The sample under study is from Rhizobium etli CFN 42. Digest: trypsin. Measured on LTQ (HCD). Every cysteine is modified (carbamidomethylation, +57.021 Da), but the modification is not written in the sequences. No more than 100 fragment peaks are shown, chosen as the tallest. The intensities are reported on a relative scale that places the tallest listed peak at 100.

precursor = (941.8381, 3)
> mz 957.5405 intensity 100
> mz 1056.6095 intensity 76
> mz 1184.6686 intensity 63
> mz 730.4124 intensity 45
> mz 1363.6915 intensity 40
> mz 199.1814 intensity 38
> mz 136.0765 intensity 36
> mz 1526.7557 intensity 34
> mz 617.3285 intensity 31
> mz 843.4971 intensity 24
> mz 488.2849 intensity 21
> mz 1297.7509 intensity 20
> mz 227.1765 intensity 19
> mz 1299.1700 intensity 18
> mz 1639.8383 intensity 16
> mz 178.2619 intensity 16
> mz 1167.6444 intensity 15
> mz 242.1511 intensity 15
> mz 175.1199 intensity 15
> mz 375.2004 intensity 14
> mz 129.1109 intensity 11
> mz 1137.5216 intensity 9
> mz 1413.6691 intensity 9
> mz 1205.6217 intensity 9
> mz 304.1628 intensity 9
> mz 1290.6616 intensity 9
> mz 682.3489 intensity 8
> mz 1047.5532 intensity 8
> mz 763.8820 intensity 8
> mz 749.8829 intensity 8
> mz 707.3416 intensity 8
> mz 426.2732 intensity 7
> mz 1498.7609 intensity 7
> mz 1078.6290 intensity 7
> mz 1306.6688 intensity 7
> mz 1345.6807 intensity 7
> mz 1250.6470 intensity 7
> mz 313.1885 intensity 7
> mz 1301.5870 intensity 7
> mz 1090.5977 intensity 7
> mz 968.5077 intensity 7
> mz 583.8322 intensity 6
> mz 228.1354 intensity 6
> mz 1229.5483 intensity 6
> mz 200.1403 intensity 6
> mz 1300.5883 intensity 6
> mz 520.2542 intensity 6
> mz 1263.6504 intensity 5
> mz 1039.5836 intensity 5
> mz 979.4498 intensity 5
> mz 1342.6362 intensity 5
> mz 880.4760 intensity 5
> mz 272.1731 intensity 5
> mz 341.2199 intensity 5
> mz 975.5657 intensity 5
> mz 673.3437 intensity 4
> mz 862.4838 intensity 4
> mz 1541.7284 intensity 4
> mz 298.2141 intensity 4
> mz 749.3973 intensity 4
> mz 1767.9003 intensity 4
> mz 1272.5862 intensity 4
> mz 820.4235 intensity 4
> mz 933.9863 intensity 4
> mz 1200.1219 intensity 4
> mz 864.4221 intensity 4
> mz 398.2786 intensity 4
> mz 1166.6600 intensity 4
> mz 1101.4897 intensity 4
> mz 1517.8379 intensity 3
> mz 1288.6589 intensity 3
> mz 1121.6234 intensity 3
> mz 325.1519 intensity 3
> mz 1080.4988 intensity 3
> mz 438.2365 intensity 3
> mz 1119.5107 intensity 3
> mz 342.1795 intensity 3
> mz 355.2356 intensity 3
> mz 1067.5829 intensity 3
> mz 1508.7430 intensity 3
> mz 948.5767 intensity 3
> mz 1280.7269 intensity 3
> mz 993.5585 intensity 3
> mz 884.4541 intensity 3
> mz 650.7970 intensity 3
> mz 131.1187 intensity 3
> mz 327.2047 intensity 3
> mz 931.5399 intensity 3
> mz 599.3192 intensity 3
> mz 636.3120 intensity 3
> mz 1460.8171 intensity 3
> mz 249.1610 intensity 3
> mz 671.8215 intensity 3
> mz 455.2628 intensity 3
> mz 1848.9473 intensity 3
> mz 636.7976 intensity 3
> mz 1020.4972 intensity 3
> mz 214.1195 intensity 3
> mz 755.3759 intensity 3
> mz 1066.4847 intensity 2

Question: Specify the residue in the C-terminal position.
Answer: R, arginine.

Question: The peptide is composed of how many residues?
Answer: Its length is 26 residues.

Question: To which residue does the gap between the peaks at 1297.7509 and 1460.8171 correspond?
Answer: Delta = 163.0662; match: tyrosine (Y) (residue mass 163.0633).

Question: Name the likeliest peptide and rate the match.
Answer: LIAGALADHLDDTGYLQVNLLELAER
Certainty: very strong

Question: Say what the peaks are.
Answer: 957.5405 (y8), 1056.6095 (y9), 1184.6686 (y10), 730.4124 (y6), 1363.6915 (b14), 199.1814 (a2), 136.0765 (Y immonium), 1526.7557 (b15), 617.3285 (y5), 843.4971 (y7), 488.2849 (y4), 1297.7509 (y11), 227.1765 (b2), 1299.1700 (y24^2+), 1639.8383 (b16), 1167.6444 (y10-NH3), 242.1511 (internal-LQ), 175.1199 (y1), 375.2004 (y3), 1205.6217 (b12), 304.1628 (y2), 1290.6616 (y24-NH3^2+), 682.3489 (b14^2+), 1047.5532 (b20^2+), 763.8820 (b15^2+), 426.2732 (b5), 1498.7609 (a15), 1306.6688 (b13), 1345.6807 (b14-H2O), 313.1885 (internal-IAGA), 1090.5977 (b11), 583.8322 (y10-H2O^2+), 228.1354 (internal-QV), 200.1403 (internal-QV-CO), 1263.6504 (y23^2+), 1039.5836 (y9-NH3), 341.2199 (internal-LQV), 975.5657 (b10), 673.3437 (b14-H2O^2+), 862.4838 (b9), 298.2141 (b3), 1767.9003 (b17), 820.4235 (b16^2+), 933.9863 (b18^2+), 398.2786 (a5), 1166.6600 (y10-H2O), 1517.8379 (y13), 1288.6589 (b13-H2O), 342.1795 (internal-QVN), 355.2356 (b4), 1508.7430 (b15-H2O), 1280.7269 (y11-NH3), 884.4541 (b17^2+), 327.2047 (internal-VNL), 599.3192 (y5-H2O), 1460.8171 (y12), 455.2628 (internal-LQVN), 1848.9473 (y16), 214.1195 (internal-VN)

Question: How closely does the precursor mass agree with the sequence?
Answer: Error +3.9 ppm vs. calculated m/z 941.8344.